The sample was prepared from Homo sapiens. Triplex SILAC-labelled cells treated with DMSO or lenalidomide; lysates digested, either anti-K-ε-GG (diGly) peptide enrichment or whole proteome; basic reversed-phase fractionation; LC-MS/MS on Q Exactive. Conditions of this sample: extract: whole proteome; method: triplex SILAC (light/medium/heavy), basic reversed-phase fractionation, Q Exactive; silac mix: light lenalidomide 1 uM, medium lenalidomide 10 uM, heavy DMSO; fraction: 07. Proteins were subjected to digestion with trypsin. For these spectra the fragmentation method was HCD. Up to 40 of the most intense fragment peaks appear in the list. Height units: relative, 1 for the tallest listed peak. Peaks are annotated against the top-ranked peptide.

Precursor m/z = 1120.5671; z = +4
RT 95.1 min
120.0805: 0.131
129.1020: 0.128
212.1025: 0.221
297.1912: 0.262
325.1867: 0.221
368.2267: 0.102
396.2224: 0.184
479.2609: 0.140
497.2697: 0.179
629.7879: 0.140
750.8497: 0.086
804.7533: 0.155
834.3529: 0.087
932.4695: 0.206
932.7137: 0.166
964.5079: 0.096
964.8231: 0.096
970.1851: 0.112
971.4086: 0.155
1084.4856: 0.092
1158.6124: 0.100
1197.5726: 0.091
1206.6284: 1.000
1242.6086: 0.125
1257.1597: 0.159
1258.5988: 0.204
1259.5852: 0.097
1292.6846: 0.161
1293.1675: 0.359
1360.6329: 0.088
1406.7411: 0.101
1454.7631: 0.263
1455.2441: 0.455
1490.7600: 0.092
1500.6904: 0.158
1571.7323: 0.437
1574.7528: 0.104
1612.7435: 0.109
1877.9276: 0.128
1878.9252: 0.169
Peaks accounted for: 834.3529 -> y7 | 971.4086 -> y8 +H | 1084.4856 -> y9 +L | 1197.5726 -> y10 +L | 1360.6329 -> y11 +Y | 1206.6284 -> y21(2+) | 804.7533 -> y21(3+) | 1257.1597 -> y22(2+) +T | 1292.6846 -> y23(2+) +A | 1454.7631 -> y27(2+) | 970.1851 -> y27(3+) | 629.7879 -> b10(2+) | 1500.6904 -> b12 +LE | 750.8497 -> b12(2+) | 1571.7323 -> b13 +A | 1877.9276 -> b17-18 | 212.1025 -> int. PGG | 325.1867 -> int. PGGI | 396.2224 -> int. PGGIA | 497.2697 -> int. PGGIAT | 1878.9252 -> b17-18 13C
Candidates, best first:
- KLLDQC[Carbamidomethyl]ENQELEAPGGIATPPVYGQLLALYLLHNDMNNAR	90%
PTMs: carbamidomethylation on C6
Chemical formula: C196H312N54O62S2
Calculated mass: 4478.2363 Da
Mass error: +0.7 ppm
Matched intensity: 58%
Cleavages seen: 11 of 39
Measured neutral mass: 4478.239 Da
Order taken from the database: K1-E10, L11-E12, P14-I17, P20-L29, N34-R40